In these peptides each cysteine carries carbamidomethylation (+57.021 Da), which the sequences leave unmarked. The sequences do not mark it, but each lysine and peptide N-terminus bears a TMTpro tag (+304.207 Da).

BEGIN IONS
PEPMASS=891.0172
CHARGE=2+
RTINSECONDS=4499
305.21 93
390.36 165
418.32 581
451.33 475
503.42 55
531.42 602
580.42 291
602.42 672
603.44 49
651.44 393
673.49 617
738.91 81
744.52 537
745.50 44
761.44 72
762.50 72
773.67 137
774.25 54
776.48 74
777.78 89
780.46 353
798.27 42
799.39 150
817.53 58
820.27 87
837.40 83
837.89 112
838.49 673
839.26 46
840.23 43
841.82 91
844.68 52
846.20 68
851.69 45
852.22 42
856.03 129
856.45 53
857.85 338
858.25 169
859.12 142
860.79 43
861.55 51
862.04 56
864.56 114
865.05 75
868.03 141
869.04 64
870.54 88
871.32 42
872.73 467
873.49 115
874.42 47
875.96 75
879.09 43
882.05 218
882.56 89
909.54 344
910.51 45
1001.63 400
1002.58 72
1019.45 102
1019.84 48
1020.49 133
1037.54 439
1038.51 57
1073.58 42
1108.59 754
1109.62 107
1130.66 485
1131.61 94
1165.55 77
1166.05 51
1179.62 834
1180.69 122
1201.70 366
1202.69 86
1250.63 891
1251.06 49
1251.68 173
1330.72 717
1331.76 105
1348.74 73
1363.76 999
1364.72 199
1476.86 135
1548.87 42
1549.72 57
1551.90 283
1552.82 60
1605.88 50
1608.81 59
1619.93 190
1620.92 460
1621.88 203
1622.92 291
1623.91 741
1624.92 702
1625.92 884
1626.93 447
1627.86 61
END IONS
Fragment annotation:
- 451.33: y1 +K
- 580.42: y2 +E
- 651.44: y3 +A
- 780.46: y4 +E
- 909.54: y5 +E
- 1037.54: y6 +Q
- 1108.59: y7 +A
- 1179.62: y8 +A
- 1250.63: y9 +A
- 1363.76: y10 +L
- 418.32: b1 +L
- 531.42: b2 +L
- 602.42: b3 +A
- 673.49: b4 +A
- 744.52: b5 +A
- 872.73: b6 +Q
- 1001.63: b7 +E
- 1130.66: b8 +E
- 1201.70: b9 +A
- 1330.72: b10 +E
- 762.50: y4-H2O
- 1020.49: y6-NH3
- 390.36: a1
- 503.42: a2
- 844.68: a6
- 882.05: precursor-H2O++
- 603.44: b3 M+1
- 745.50: b5 M+1
- 910.51: y5 M+1
- 1002.58: b7 M+1
- 1038.51: y6 M+1
- 1109.62: y7 M+1
- 1131.61: b8 M+1
- 1180.69: y8 M+1
- 1202.69: b9 M+1
- 1331.76: b10 M+1
- 1364.72: y10 M+1
Likeliest peptide: LLAAAQEEAEK
Probability: 99%
Modifications: only the fixed ones | Chemical formula: C66[13C]14H135N15[15N]4O25 | Calculated mass: 1780.0228 Da | Backbone bonds with an ion: 10 of 10 | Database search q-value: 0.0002 | Order not shown by the fragments: none

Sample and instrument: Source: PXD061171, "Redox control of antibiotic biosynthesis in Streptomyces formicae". Taxon: Streptomyces formicae. Sample details: material: whole-cell biomass; medium: SFM agar; time: 5 days growth. Digestion was done with trypsin. Instrument = Orbitrap Eclipse; fragmentation = CID. Fragments were measured at unit resolution, so match them within 0.5 m/z.